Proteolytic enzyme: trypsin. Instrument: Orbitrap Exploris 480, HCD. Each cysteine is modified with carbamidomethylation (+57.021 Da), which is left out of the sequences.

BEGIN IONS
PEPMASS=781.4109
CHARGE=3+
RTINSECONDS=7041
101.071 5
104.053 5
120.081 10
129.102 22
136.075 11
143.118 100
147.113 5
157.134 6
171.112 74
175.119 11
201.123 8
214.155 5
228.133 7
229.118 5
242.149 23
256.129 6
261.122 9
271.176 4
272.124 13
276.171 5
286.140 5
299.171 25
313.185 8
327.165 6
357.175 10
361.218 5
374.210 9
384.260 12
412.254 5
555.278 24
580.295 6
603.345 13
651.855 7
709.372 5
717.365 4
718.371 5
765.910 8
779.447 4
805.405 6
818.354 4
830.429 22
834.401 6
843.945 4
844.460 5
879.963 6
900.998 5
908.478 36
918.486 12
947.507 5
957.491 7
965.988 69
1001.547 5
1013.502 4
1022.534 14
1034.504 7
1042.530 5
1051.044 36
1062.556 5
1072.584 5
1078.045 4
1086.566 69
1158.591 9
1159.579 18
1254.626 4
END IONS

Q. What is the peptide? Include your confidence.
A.
* AVAGIDGVEIDRLDLSDLESVR | secure, 99%

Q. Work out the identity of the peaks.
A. 175.12 = y1; 361.22 = y3; 603.35 = y5; 718.37 = y6; 805.41 = y7; 918.49 = y8; 651.86 = y11++; 709.37 = y12++; 765.91 = y13++; 830.43 = y14++; 879.96 = y15++; 908.48 = y16++; 965.99 = y17++; 1022.53 = y18++; 1051.04 = y19++; 1086.57 = y20++; 171.11 = b2; 242.15 = b3; 299.17 = b4; 412.25 = b5; 1042.53 = y19-NH3++; 1078.05 = y20-NH3++; 143.12 = a2; 214.16 = a3; 271.18 = a4; 384.26 = a5; 201.12 = int(LS); 228.13 = int(VAG); 229.12 = int(ID); 272.12 = int(DGV); 286.14 = int(GID); 357.18 = int(AGID)

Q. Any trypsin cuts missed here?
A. Missed cleavage count: 1; located after R12.

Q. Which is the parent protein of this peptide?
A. Probable oxidoreductase (RL1421, Q1MJE4, Rhizobium johnstonii), residues 69 to 90 (not unique: other genes encoding it, 6).

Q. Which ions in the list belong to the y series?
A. y1, y3, y5, y6, y7, y8, y11, y12, y13, y14, y15, y16, y17, y18, y19 and y20.